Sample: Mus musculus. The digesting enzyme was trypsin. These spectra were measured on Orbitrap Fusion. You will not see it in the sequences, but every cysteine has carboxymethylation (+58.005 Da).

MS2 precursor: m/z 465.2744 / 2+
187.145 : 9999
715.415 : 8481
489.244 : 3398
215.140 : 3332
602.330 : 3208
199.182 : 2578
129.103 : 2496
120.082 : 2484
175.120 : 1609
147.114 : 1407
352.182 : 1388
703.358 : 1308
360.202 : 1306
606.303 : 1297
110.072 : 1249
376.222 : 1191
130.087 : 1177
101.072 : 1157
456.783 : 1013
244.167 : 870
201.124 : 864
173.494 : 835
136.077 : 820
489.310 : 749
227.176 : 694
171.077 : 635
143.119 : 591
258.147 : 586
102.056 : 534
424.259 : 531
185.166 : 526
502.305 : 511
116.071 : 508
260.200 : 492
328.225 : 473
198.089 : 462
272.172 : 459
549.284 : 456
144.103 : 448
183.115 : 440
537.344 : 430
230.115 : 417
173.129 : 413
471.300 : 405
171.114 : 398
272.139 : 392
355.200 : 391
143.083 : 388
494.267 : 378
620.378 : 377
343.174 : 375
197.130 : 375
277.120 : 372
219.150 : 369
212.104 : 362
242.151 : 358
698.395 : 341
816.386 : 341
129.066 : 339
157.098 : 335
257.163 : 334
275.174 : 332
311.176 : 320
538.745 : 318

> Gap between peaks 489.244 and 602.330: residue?
Gap: 113.086 | Match: leucine or isoleucine (L/I) | Residue mass: 113.084

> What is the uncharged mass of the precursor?
928.534 Da; that is (m/z − 1.00728) times 2.

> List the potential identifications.
TILIEANR (secure)

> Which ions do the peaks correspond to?
- Imm-E, 102.056
- y(1), 175.120
- a(2), 187.145
- b(2)-H2O, 197.130
- int. IL-CO, 199.182
- b(2), 215.140
- int. IL, 227.176
- y(2)-NH3, 272.139
- b(3), 328.225
- y(3)-NH3, 343.174
- y(3), 360.202
- y(4), 489.244
- y(5), 602.330
- y(6)-NH3, 698.395
- y(6), 715.415

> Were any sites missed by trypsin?
None.

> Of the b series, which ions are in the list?
b2 and b3.

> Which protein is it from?
Formin-like protein 1 (Fmnl1, Q9JL26), residues 702 to 709.